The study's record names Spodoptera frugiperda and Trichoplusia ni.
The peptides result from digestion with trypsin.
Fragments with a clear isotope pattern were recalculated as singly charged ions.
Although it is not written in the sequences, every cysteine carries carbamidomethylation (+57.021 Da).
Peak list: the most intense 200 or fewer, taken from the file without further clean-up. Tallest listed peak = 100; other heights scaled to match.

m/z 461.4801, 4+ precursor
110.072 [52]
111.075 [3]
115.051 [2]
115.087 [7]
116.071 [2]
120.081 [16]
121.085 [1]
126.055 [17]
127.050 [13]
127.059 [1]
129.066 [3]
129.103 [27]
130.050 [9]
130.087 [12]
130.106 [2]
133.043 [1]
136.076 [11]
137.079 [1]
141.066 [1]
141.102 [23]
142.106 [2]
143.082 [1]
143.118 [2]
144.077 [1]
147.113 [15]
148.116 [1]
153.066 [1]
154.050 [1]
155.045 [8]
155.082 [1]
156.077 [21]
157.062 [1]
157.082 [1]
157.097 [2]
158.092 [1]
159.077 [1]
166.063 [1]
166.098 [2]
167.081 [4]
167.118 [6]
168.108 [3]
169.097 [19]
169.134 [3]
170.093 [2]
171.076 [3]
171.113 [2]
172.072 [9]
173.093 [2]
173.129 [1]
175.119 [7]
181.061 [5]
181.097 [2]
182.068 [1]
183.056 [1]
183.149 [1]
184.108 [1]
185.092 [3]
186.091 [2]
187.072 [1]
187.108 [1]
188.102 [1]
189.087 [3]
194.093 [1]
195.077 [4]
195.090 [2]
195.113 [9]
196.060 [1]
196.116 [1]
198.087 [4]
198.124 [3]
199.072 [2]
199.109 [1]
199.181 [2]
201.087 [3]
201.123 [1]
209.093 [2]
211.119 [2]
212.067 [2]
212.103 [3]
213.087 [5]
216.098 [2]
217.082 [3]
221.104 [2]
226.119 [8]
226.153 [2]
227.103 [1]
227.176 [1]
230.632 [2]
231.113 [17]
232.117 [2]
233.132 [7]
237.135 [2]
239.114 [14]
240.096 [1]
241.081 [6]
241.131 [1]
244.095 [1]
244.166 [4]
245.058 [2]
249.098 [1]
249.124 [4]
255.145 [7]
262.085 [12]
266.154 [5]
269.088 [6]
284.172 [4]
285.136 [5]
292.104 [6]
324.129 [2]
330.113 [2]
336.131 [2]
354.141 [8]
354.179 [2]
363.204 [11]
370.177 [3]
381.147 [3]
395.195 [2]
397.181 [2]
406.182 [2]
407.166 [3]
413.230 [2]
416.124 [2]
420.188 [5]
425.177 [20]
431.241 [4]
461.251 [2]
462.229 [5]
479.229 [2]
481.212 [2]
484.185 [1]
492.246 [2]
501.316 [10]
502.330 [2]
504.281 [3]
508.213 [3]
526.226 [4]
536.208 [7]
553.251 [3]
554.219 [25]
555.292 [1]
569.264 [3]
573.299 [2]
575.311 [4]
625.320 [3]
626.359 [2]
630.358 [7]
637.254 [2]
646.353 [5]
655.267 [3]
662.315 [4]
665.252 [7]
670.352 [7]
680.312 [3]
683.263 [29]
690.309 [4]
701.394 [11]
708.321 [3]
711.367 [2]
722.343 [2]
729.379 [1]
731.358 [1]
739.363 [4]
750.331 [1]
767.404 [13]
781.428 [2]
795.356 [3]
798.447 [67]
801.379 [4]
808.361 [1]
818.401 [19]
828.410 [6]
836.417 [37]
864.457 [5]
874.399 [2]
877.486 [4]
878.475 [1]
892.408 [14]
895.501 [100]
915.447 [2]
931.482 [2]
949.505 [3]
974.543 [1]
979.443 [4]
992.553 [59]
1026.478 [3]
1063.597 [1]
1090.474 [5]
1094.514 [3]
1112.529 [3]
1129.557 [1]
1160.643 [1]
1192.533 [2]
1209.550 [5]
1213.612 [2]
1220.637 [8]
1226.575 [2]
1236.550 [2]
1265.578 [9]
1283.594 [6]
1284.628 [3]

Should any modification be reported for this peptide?
Modifications to report: none.

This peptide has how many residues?
17 amino acid residues.

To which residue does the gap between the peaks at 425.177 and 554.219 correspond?
With a residue mass of 129.043, glutamate (E) matches the gap of 129.042.

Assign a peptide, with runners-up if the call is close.
HTDAEEPAPPPAETRPK, 0.99

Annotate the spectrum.
110.072  imm H
111.075  imm H isotope
129.103  y1-H2O
130.087  y1-NH3
130.106  y1-H2O isotope
141.102  int PA-CO
142.106  int PA-CO isotope
147.113  y1
148.116  y1 isotope
159.077  int DA-CO
167.118  int PP-CO
169.097  int PA
173.093  int AE-CO
187.072  int DA
189.087  int TD-CO
195.113  int PP
196.116  int PP isotope
199.072  int TD-H2O
199.109  int EP-CO
201.087  int AE
209.093  int EP-H2O
211.119  a2
217.082  int TD
221.104  b2-H2O
226.153  y2-H2O
227.103  int EP
239.114  b2
244.166  y2
336.131  b3-H2O
354.141  b3
363.204  int PAPP
395.195  int EPAP
397.181  a4
407.166  b4-H2O
425.177  b4
492.246  int PPPAE
501.316  y4
526.226  a5
536.208  b5-H2O
554.219  b5
555.292  int PAETR
630.358  y5
655.267  a6
665.252  b6-H2O
683.263  b6
701.394  y6
781.428  y7-NH3
798.447  y7
877.486  y8-H2O
878.475  y8-NH3
895.501  y8
974.543  y9-H2O
992.553  y9
1063.597  y10
1160.643  y11